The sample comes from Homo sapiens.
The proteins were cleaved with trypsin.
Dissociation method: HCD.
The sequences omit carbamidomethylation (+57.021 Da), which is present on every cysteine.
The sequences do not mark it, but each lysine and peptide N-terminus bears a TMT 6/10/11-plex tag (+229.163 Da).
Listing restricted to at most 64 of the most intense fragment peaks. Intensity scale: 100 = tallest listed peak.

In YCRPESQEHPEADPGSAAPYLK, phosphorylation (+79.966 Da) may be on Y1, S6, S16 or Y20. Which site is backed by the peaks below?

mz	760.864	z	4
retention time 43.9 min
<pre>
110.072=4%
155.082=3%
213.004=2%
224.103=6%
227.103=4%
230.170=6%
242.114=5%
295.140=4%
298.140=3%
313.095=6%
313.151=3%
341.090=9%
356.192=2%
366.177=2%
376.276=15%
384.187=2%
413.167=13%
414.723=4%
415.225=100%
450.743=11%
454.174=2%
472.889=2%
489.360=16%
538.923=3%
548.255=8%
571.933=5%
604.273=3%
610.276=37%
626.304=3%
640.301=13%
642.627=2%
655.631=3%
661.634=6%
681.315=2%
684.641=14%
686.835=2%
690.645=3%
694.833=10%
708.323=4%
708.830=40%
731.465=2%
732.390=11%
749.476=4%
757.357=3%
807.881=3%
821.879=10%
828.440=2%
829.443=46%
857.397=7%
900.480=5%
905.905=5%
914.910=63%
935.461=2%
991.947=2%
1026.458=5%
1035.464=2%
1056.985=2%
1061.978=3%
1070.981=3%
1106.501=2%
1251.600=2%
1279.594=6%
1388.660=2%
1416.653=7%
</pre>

Site assignment: Y20 (YCRPESQEHPEADPGSAAPY(+79.97)LK). What is seen for y4++ at 415.225, y3 at 732.390 and y4 at 829.443 fits Y20 and does not fit S16. The ions y4++ at 415.225, y4 at 829.443 and b13++ at 914.910 fit Y20 and not S6. Y20 accounts for y4++ at 415.225, y4 at 829.443 and b13++ at 914.910, which Y1 cannot do.

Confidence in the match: 99%
Identified fragments: 415.225: y4++; 914.910: b13++; 829.443: y4; 708.830: b9++; 610.276: b13+++; 489.360: y2; 376.276: y1; 413.167: int. PEAD; 640.301: b8++; 732.390: y3; 450.743: y5++; 821.879: b11++; 341.090: int. PY(+79.97); 548.255: b11+++; 1416.653: b9; 857.397: b12++; 224.103: int. PGS-H2O; 1279.594: b8; 313.095: int. PY(+79.97)-CO; 230.170: tag ion; 661.634: b15+++; 905.905: b13-H2O++; 242.114: int. PGS; 1026.458: b16-H2O++; 900.480: y5; 571.933: b12+++; 227.103: int. PE; 110.072: immonium H; 298.140: int. PEA; 313.151: int. PGSA; 155.082: int. PG; 690.645: b16+++; 1070.981: b17++; 757.357: b10++; 1061.978: b17-H2O++; 384.187: int. PGSAA; 1035.464: b16++; 472.889: b9+++; 1106.501: b18++; 454.174: int. PY(+79.97)L; 991.947: b15++; 935.461: b5; 1388.660: a9; 1251.600: a8; 642.627: b14+++